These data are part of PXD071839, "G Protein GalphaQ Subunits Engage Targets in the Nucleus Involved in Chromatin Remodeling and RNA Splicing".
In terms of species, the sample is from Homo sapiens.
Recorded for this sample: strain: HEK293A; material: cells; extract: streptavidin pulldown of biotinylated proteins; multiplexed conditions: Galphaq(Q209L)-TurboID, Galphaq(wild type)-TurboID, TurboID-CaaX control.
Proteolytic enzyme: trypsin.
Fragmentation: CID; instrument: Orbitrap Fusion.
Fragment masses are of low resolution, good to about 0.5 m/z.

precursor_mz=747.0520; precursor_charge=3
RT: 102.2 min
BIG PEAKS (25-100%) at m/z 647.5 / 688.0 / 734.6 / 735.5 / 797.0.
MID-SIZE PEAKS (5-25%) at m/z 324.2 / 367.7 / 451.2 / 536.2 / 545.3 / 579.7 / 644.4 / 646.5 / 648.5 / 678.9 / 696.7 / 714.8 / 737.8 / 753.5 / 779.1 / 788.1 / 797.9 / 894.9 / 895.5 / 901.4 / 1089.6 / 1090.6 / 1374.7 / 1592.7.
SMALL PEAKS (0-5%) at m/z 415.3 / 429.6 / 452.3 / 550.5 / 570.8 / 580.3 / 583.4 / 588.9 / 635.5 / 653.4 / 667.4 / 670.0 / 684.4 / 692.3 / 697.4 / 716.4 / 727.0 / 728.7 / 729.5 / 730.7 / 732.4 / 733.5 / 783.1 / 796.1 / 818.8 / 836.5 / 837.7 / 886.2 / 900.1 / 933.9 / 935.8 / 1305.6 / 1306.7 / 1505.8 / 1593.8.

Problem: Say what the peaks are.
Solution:
451.2	y1
550.5	y2
647.5	y3
324.2	y3++
734.6	y4
367.7	y4++
670.0	y10++
583.4	b2
684.4	b3
901.4	b5
1089.6	b7
545.3	b7++
588.9	b8++
1305.6	b9
653.4	b9++
696.7	b10++
1505.8	b11
753.5	b11++
1592.7	b12
797.0	b12++
894.9	b14++
536.2	b7-H2O++
579.7	b8-H2O++
644.4	b9-H2O++
1374.7	b10-H2O
688.0	b10-H2O++
788.1	b12-H2O++
836.5	b13-H2O++
452.3	y1 iso1
648.5	y3 iso1
735.5	y4 iso1
1090.6	b7 iso1
1306.7	b9 iso1
1593.8	b12 iso1

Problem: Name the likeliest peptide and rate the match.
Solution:
- [+304.2071]-DYTGC[+57.0215]STSESLSPVK[+304.2071], very high

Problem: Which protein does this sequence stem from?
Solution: Myelin protein zero-like protein 1 (MPZL1, O95297), residues 199 to 213.

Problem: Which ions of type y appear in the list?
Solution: y1, y2, y3, y4 and y10.

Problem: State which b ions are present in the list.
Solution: b2, b3, b5, b7, b8, b9, b10, b11, b12 and b14.